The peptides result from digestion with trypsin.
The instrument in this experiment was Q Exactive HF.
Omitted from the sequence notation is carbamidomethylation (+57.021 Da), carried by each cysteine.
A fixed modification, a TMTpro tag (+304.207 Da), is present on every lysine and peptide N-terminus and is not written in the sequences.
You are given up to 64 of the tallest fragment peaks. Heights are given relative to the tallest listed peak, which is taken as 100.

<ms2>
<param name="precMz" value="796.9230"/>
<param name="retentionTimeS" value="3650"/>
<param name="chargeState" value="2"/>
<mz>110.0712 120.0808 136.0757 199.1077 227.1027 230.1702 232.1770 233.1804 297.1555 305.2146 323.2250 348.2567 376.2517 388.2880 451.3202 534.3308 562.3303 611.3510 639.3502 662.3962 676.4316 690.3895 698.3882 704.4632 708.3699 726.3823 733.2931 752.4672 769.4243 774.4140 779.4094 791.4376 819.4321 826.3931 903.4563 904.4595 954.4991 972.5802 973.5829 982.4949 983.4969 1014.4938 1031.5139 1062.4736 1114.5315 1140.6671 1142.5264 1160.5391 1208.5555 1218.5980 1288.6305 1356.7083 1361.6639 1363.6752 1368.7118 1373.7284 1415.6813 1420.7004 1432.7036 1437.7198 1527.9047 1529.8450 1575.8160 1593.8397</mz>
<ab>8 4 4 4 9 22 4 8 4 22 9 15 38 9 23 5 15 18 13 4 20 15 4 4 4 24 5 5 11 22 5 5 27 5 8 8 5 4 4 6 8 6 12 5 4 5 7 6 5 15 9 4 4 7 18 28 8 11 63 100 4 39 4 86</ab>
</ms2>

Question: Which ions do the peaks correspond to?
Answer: y(1) +K 451.3202, y(2) +C 611.3510, y(3) +Y 774.4140, y(4) +E 903.4563, y(5) +Q 1031.5139, b(1) +A 376.2517, b(2) +W 562.3303, b(3) +Q 690.3895, b(4) +E 819.4321, b(5) +Y 982.4949, b(6) +C 1142.5264, y(5)-NH3 1014.4938, a(1) 348.2567, a(2) 534.3308, a(3) 662.3962, a(4) 791.4376, a(5) 954.4991, a(6) 1114.5315, imm(Y) 136.0757, intact tag 305.2146, y(4) isotope 904.4595

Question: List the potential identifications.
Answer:
  AWQEYCK (prob. 99%)

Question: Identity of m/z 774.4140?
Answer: The m/z 774.4140 peak is y(3), meaning the last 3 residues (YCK), charge 1+.

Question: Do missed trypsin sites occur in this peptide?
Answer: Zero missed sites.